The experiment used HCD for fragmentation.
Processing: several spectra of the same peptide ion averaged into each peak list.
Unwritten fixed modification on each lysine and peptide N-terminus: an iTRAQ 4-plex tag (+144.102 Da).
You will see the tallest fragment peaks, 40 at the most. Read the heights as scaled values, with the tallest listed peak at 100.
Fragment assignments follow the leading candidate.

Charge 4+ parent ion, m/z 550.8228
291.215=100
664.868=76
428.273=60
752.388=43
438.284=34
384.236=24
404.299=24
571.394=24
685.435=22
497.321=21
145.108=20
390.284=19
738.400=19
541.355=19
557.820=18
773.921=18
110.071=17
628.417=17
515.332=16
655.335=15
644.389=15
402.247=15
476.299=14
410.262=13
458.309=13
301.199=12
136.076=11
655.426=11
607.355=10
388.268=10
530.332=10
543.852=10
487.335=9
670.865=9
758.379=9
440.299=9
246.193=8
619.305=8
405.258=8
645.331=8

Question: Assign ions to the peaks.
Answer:
  291.22 y1 +K
  428.27 y2 +H
  541.36 y3 +I
  557.82 b9^2+
  607.36 b10^2+ +V
  664.87 b11^2+ +D
  738.40 b12^2+ +F
  773.92 b13^2+ +A
  410.26 y2-H2O
  384.24 int. RLN
  110.07 immonium H
  145.11 cleaved tag

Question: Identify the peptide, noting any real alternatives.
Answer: VTSIADRLNVDFALIHK
Confidence: 99%

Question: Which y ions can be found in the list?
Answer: y1, y2 and y3.

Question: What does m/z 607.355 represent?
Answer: At m/z 607.355 the ion is b10^2+, which denotes the first 10 residues (VTSIADRLNV), charge 2+.